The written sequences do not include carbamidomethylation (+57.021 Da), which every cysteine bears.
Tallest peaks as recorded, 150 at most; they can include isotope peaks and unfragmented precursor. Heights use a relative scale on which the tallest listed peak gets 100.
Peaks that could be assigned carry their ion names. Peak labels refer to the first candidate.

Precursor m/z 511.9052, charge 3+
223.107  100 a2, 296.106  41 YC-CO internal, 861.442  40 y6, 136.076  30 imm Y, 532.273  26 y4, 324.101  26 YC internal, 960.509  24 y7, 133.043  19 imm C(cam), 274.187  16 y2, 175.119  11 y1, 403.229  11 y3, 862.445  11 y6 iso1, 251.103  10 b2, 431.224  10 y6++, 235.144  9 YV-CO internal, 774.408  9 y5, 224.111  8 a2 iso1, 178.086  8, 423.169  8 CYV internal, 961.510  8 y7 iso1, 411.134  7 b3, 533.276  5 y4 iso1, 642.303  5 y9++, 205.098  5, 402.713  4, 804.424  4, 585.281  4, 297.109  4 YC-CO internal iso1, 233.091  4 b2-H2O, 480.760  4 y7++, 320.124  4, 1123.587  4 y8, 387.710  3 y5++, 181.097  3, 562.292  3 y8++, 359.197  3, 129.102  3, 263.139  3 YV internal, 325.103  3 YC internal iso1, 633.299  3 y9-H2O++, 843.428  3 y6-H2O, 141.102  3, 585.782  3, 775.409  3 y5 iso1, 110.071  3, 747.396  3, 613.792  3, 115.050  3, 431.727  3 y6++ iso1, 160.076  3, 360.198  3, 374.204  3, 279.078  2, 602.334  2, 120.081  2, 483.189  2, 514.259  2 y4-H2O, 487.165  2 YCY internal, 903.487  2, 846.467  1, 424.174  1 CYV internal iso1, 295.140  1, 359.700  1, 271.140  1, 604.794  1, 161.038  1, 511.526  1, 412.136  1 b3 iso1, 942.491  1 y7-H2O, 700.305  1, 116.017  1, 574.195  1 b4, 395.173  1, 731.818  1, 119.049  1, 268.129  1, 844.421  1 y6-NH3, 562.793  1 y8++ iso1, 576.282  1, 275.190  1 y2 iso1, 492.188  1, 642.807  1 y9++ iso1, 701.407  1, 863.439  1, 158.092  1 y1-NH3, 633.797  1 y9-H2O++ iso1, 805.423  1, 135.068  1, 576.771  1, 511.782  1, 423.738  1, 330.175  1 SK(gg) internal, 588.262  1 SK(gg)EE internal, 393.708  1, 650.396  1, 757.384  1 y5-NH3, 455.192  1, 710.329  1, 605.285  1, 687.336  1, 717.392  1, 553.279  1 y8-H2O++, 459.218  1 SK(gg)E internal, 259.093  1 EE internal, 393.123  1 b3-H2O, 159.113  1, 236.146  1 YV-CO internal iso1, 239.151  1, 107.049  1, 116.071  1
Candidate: SYCYVSK(gg)EEVR
Probability correct: 99%
Mods: a diglycine remnant of ubiquitin on K7 | Calculated mass: 1532.6929 Da | Mass error: +0.5 ppm | Share of listed intensity explained: 83% | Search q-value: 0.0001 | Taxon: Mus musculus | Neutral mass: 1532.694 Da

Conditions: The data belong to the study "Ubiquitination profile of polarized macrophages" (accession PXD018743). Sampled organism(s): Mus musculus. The study profiles protein ubiquitination in mouse macrophages polarized by different stimuli. Macrophages treated with PBS (control), LPS (pro-inflammatory) or IL-4 (alternative stimulation) were subjected to ubiquitin-remnant (K-ε-GG) peptide enrichment and label-free LC-MS/MS, one run per condition. Sample conditions: material: macrophages; treatment: lipopolysaccharide; extract: K-ε-GG ubiquitin remnant peptide enrichment. The protease used was trypsin. Which instrument and fragmentation? Q Exactive and HCD.